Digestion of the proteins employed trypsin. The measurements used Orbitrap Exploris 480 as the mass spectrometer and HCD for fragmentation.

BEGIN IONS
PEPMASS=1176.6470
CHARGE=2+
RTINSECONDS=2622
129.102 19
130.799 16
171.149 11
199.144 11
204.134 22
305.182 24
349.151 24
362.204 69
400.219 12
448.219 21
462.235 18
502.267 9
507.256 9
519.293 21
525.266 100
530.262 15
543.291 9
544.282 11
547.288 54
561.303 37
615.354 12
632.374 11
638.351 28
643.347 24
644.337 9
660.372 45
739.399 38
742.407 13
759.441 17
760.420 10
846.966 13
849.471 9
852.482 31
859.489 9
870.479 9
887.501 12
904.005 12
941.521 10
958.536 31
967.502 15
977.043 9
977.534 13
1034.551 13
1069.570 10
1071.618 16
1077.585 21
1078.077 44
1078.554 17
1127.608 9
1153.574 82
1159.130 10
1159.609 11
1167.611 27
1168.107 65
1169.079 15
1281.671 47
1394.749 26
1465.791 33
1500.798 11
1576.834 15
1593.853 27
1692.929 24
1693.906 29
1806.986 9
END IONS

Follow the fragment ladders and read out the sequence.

A precursor at m/z 1176.6470 with charge 2+ means a neutral mass of 2351.279 Da.

The y ladder begins at 19.018 (water plus a proton) and is read from the C-terminus:
y2 204.134: +185.116 = possibly G + K
y3 305.182: +101.048 = T
y4 362.204: +57.022 = G
y5 525.266: +163.062 = Y
y6 638.351: +113.085 = L/I
y7 739.399: +101.048 = T
y8 852.482: +113.083 = L/I
y9 967.502: +115.020 = D
y? 1153.574: +186.072 = possibly W, or A + D, or E + G
y? 1281.671: +128.097 = K
y? 1394.749: +113.078 = L/I
y? 1465.791: +71.042 = A
y? 1593.853: +128.062 = Q
y? 1692.929: +99.076 = V
What remains between the final y ion and the whole peptide (MH+)? 659.36 = a gap (residues unknown)

From a start of one proton (1.007), the b ions read from the N-terminal end:
b2 199.144: +198.137 = maybe V + V
b4 400.219: +201.075 = possibly N + S
b5 547.288: +147.069 = F
b6 660.372: +113.084 = L/I
b7 759.441: +99.069 = V
b8 887.501: +128.060 = Q
b9 958.536: +71.035 = A
b10 1071.618: +113.082 = L/I
b? 1500.798: +429.180 = a gap (residues unknown)

From these steps alone: (198.137 Da)(201.075 Da)FLVQALK(186.072 Da)DLTLYGT(185.116 Da). Any L could be I.

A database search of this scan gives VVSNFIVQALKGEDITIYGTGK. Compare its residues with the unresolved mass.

198.137 = VV (calculated 198.137)
201.075 = SN (calculated 201.075)
186.072 = GE (calculated 186.064)
185.116 = GK (calculated 185.116)
Whole peptide: calculated 2351.274 Da, measured 2351.279.

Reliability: 0.99
Matched peaks:
204.134,y2
305.182,y3
362.204,y4
525.266,y5
638.351,y6
739.399,y7
852.482,y8
967.502,y9
1153.574,y11
1281.671,y12
1394.749,y13
1465.791,y14
1593.853,y15
1692.929,y16
846.966,y16++
977.043,y18++
1077.585,y20++
199.144,b2
400.219,b4
547.288,b5
660.372,b6
759.441,b7
887.501,b8
958.536,b9
1071.618,b10
1500.798,b14
129.102,y1-H2O
507.256,y5-H2O
1576.834,y15-NH3
530.262,b5-NH3
643.347,b6-NH3
742.407,b7-NH3
870.479,b8-NH3
171.149,a2
519.293,a5
632.374,a6
349.151,internal SNF
448.219,internal VSNF
462.235,internal SNFI